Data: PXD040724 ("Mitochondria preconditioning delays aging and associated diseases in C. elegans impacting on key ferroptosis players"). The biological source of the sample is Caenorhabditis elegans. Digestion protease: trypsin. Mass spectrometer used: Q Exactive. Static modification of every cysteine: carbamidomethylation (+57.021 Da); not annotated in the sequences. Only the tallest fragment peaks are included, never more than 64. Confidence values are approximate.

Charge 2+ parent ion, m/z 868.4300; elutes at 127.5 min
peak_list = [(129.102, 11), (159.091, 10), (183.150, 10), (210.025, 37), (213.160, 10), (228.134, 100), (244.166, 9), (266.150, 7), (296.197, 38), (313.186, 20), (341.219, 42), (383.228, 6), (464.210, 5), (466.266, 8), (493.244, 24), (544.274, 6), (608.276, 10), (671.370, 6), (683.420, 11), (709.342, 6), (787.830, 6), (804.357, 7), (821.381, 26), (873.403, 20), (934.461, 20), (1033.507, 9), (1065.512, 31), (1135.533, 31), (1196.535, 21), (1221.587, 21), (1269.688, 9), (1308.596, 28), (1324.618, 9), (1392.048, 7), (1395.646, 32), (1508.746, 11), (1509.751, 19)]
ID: VQIAQMMLNVDSQMK
Match confidence: 99%
Monoisotopic mass: 1734.8467 Da; Bond coverage: 9 of 14; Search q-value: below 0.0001; Organism: Caenorhabditis elegans; Precursor neutral mass: 1734.845 Da; Residues the ladder does not order: V1-Q2, N9-V10, S12-K15
Matched peaks: 129.102 y1-H2O+, 228.134 b2+, 313.186 QIA internal, 341.219 b3+, 493.244 y4+, 608.276 y5+, 804.357 y7-NH3+, 821.381 y7+, 934.461 y8+, 1065.512 y9+, 1196.535 y10+, 1324.618 y11+, 1395.646 y12+, 1508.746 y13+, 1509.751 y13+ M+1